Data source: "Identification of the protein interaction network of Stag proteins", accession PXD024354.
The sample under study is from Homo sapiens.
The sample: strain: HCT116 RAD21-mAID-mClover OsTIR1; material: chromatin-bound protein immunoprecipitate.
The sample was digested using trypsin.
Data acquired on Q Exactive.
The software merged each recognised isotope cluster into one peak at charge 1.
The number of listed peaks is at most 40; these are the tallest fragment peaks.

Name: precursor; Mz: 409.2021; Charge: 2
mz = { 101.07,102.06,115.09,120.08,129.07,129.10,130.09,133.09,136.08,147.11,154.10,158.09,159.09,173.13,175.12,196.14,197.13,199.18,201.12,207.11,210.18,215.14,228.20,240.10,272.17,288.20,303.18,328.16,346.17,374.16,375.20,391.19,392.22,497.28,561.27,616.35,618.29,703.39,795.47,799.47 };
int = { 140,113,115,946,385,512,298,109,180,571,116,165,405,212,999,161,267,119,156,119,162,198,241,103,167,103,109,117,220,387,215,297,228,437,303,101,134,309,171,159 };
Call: QAWEAGR
Chance of being right: 0.90
PTMs: none
Calculated mass: 816.3879 Da
Precursor error: +2.2 ppm
Matched intensity: 20%
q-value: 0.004
Protein: Centrosomal protein of 131 kDa (CEP131, Q9UPN4)
Position in protein: 867-873
Protein's organism: Homo sapiens
Order not fixed by the main ion series: Q1-A2, W3-E4, A5-G6
Fragment assignments:
ion	m/z
y1 +R	175.12
y3 +AG	303.18
y5 +WE	618.29
y1-NH3	158.09
a1	101.07
immonium E	102.06
immonium W	159.09